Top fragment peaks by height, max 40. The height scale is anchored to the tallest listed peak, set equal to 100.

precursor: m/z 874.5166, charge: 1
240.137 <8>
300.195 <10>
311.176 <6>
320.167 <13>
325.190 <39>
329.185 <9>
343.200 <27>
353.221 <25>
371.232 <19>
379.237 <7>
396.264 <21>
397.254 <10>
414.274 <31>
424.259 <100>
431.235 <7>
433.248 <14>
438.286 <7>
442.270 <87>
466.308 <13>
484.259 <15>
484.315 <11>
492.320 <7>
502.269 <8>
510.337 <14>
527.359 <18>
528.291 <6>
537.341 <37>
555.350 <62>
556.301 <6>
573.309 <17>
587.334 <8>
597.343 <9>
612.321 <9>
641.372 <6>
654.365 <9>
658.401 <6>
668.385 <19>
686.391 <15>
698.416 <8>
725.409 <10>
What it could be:
1) ALASVIMGL, probability 0.85
2) TVAAVLMVA, probability 0.15
Modifications: none
Molecular formula: C39H71N9O11S
Monoisotopic mass: 873.4994 Da
Precursor neutral mass: 873.509 Da
Fragment annotation (best match):
y3: 320.167
y4: 433.248
b4: 343.200
b5: 442.270
b6: 555.350
b7: 686.391
b4-H2O: 325.190
b5-H2O: 424.259
b6-H2O: 537.341
b7-H2O: 668.385
b8-H2O: 725.409
a5: 414.274
a6: 527.359
a7: 658.401
internal SVI: 300.195
internal LASV: 371.232
internal SVIM: 431.235

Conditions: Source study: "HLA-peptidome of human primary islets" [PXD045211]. Biological source: Homo sapiens. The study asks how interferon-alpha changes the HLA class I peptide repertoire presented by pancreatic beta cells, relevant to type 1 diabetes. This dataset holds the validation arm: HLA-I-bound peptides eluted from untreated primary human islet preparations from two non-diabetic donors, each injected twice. Sample details: material: pancreatic islets; clinical group: non-diabetic donor; treatment: none (untreated); extract: HLA class I-bound peptides (W6/32 immunoprecipitation). Was there a digestion step? No, the peptides were measured without protease treatment. The instrument in this experiment was timsTOF SCP.